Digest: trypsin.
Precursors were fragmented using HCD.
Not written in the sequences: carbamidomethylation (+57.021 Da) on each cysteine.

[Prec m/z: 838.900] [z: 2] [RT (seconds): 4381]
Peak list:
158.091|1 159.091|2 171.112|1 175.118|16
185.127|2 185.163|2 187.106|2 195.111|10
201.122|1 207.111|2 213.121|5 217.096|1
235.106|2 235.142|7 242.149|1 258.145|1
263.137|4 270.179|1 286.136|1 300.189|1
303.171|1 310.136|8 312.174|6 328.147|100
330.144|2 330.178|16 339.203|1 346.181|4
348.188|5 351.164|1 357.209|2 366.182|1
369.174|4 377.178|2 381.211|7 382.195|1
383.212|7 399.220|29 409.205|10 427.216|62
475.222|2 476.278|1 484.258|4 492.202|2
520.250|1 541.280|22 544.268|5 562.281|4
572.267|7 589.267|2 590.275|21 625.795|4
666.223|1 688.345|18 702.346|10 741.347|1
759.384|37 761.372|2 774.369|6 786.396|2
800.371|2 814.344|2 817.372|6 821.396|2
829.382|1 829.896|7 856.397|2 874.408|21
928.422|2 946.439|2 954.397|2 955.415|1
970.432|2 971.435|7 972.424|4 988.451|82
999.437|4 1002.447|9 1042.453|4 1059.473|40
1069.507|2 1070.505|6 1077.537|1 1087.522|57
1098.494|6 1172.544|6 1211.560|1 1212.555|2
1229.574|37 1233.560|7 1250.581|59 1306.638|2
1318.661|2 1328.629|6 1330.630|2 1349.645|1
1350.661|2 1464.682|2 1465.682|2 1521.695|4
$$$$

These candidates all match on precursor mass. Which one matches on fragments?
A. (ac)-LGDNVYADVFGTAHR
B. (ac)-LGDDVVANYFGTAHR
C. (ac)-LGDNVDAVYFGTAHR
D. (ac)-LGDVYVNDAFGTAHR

Choice D ((ac)-LGDVYVNDAFGTAHR). Number of matched b and y ions: 12 for A, 12 for B, 12 for C and 20 for D.

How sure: 90%
Labelled peaks: 158.091 is y1-NH3 | 175.118 is y1 | 185.127 is a2 | 195.111 is b2-H2O | 213.121 is b2 | 235.142 is int VY-CO | 263.137 is int VY | 310.136 is b3-H2O | 312.174 is y2 | 328.147 is b3 | 366.182 is y3-NH3 | 377.178 is int YVN | 383.212 is y3 | 399.220 is a4 | 409.205 is b4-H2O | 427.216 is b4 | 484.258 is y4 | 492.202 is int YVND | 541.280 is y5 | 544.268 is y10^2+ | 562.281 is a5 | 572.267 is b5-H2O | 590.275 is b5 | 625.795 is y11^2+ | 688.345 is y6 | 759.384 is y7 | 829.896 is precursor-H2O^2+ | 856.397 is y8-H2O | 874.408 is y8 | 970.432 is y9-H2O | 971.435 is b9-H2O | 972.424 is b9-NH3 | 988.451 is y9 | 1069.507 is y10-H2O | 1087.522 is y10 | 1233.560 is y11-NH3 | 1250.581 is y11 | 1349.645 is y12 | 1464.682 is y13 | 1465.682 is y13 M+1 | 1521.695 is y14